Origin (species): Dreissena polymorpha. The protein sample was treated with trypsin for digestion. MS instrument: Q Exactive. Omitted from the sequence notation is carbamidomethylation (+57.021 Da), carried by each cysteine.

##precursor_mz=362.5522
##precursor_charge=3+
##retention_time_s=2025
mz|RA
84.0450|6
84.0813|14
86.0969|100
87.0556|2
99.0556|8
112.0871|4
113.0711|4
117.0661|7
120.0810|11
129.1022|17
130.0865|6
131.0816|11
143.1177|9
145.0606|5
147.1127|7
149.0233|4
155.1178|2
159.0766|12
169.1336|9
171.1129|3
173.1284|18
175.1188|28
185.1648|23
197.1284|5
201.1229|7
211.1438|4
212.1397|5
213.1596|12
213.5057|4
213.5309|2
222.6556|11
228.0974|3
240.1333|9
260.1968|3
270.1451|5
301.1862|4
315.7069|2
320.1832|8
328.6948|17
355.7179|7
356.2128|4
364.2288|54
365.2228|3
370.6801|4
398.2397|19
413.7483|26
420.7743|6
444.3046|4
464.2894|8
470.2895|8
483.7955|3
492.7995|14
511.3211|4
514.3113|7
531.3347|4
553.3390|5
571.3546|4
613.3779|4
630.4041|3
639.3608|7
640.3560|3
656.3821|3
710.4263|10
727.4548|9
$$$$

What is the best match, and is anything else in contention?
TGSLPVSIRR
Estimated confidence: confident

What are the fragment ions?
86.0969,imm. L/I
364.2288,y6^2
175.1188,y1
173.1284,internal SL-CO
492.7995,y9^2
159.0766,b2
131.0816,a2
222.6556,y3^2
710.4263,y6-NH3
169.1336,internal PV-CO
727.4548,y6
464.2894,y8^2
355.7179,y6-NH3^2
514.3113,y4-NH3
201.1229,internal SL
117.0661,internal GS-CO
420.7743,y7^2
145.0606,internal GS
197.1284,internal PV
613.3779,y5-NH3
444.3046,y3
531.3347,y4
112.0871,imm. R-NH3
211.1438,internal LP
228.0974,b3-H2O
483.7955,y9-H2O^2
630.4041,y5
315.7069,y5^2